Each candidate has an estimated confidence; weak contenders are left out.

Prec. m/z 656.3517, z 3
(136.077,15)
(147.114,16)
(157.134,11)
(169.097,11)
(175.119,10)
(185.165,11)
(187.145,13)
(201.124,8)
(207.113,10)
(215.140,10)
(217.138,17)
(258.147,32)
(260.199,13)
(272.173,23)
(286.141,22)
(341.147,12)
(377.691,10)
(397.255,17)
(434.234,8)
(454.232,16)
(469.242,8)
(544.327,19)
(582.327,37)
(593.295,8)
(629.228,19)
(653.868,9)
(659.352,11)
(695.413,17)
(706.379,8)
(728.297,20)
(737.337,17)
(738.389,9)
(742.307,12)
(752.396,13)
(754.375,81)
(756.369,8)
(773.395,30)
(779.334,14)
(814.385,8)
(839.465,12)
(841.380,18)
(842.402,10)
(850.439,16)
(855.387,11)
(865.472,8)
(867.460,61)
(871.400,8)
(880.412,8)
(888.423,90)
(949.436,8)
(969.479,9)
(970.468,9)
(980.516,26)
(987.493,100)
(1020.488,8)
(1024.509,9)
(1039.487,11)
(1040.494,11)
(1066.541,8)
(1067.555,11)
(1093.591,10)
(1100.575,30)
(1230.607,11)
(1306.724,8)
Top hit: (+57.02)-DLKPENILVDNDFHIK
Conf.: 60%
Next best: D(+57.02)LKPENILVDNDFHIK, 5%
Annotated peaks under the best match:
mz,ion
147.114,y1
260.199,y2
397.255,y3
544.327,y4
659.352,y5
773.395,y6
888.423,y7
987.493,y8
1100.575,y9
286.141,b2
754.375,b6
377.691,b6 2+
867.460,b7
434.234,b7 2+
756.369,y6-NH3
871.400,y7-NH3
969.479,y8-H2O
970.468,y8-NH3
850.439,b7-NH3
258.147,a2
839.465,a7
341.147,int(PEN)
454.232,int(PENI)
469.242,int(KPEN)

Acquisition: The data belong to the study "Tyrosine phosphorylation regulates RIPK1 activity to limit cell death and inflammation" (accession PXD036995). Species of origin: Homo sapiens. The study asks how tyrosine phosphorylation of RIPK1 regulates TNF-induced cell death and inflammation. For the proteomics part, Flag-tagged human RIPK1 was overexpressed in HEK293T cells and immunoprecipitated to identify associated proteins, including candidate kinases, by LC-MS/MS of excised gel bands. The proteins underwent trypsin digestion. Acquired on Orbitrap Fusion with HCD.